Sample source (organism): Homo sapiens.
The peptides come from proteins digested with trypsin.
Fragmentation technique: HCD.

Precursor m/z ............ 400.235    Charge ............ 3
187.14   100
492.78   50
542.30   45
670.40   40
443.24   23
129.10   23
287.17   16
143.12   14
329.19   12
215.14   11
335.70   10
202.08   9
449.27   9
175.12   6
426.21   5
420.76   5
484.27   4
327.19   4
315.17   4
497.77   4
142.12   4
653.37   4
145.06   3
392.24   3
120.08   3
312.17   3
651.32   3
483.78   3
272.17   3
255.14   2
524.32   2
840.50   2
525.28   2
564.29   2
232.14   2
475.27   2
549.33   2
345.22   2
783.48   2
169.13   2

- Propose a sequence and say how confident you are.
  #1 TLSGGIKVNGPR, 99%

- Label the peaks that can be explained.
  internal-SG	145.06
y1	175.12
a2	187.14
internal-SGG	202.08
b2	215.14
y2-NH3	255.14
y2	272.17
y3-NH3	312.17
internal-LSGG	315.17
y6-NH3(2+)	327.19
y3	329.19
y6(2+)	335.70
y7(2+)	392.24
y8(2+)	420.76
y4-NH3	426.21
y4	443.24
y9(2+)	449.27
y10-H2O(2+)	483.78
y10-NH3(2+)	484.27
y10(2+)	492.78
y5-NH3	525.28
y5	542.30
y11(2+)	549.33
y6-NH3	653.37
y6	670.40
y7	783.48
y8	840.50